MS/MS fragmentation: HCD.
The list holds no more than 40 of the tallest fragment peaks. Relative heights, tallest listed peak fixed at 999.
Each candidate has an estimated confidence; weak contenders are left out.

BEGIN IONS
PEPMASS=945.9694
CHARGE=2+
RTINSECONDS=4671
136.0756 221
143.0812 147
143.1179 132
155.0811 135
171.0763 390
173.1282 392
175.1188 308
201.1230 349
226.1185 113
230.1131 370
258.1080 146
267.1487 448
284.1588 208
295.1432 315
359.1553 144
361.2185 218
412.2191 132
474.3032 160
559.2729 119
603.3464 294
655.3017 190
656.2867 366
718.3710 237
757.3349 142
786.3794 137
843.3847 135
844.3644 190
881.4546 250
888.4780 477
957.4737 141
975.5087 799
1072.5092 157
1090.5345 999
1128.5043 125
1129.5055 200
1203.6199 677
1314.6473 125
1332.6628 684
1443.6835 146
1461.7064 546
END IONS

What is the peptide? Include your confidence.
  SLTQEELDSGLDELSVR, high

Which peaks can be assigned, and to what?
173.1282,a2
175.1188,y1
201.1230,b2
230.1131,int(TQ)
258.1080,int(QE)
284.1588,b3-H2O
359.1553,int(TQE)
361.2185,y3
412.2191,b4-H2O
474.3032,y4
559.2729,b5
603.3464,y5
718.3710,y6
786.3794,y14-H2O^2
888.4780,y8
975.5087,y9
1090.5345,y10
1203.6199,y11
1314.6473,y12-H2O
1332.6628,y12
1443.6835,y13-H2O
1461.7064,y13

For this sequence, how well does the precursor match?
Calc. m/z 945.9682, error +1.3 ppm.

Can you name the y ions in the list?
y1, y3, y4, y5, y6, y8, y9, y10, y11, y12 and y13.

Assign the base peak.
m/z 1090.5345, ion y10, the last 10 residues (DSGLDELSVR), charge 1+.